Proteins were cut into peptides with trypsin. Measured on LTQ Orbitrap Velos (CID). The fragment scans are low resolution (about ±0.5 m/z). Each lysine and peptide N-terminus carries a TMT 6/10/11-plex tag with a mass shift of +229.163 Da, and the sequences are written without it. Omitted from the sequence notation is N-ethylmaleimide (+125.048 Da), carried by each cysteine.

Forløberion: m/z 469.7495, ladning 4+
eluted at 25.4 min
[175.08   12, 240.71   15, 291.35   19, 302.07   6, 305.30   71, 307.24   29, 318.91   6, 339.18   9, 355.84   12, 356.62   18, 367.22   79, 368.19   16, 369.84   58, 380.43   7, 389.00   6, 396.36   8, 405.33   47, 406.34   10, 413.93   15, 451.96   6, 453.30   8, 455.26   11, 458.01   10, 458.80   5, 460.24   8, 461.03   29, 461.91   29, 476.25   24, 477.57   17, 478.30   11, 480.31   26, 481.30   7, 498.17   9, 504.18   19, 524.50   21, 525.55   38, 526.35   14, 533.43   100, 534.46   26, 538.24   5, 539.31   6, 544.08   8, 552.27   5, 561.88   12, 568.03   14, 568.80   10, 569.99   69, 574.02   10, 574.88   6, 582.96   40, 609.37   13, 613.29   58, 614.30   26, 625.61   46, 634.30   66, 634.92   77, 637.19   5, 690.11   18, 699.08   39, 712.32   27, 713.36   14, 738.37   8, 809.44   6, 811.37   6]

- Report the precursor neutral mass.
  Computed: 1874.969 Da. Method: (m/z − 1.00728) × 4.

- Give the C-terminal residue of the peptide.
  Arginine (R)

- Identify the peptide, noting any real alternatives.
  HLEEAQQVVHWDR (firm)

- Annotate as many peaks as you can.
  175.08 -> y1, 240.71 -> b2^2+, 305.30 -> b3^2+, 307.24 -> y4^2+, 339.18 -> a1, 356.62 -> y8^3+ or y5^2+, 367.22 -> b1, 368.19 -> b1 isotope, 369.84 -> b4^2+, 405.33 -> b5^2+, 476.25 -> y3, 480.31 -> b2, 481.30 -> b2 isotope, 533.43 -> b7^2+, 569.99 -> y9^2+, 582.96 -> b8^2+, 609.37 -> b3, 613.29 -> y4, 614.30 -> y4 isotope, 634.30 -> y10^2+, 699.08 -> y11^2+, 712.32 -> y5, 713.36 -> y5 isotope, 738.37 -> b4, 809.44 -> b5, 811.37 -> y6

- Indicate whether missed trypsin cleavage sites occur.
  None were missed.

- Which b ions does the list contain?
  b1, b2, b3, b4, b5, b7 and b8.

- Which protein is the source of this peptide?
  Matrix remodeling-associated protein 8 (Mxra8, Q9DBV4), residues 196 to 208.

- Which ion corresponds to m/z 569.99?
  That peak, m/z 569.99, is y9^2+: the last 9 residues (AQQVVHWDR), charge 2+.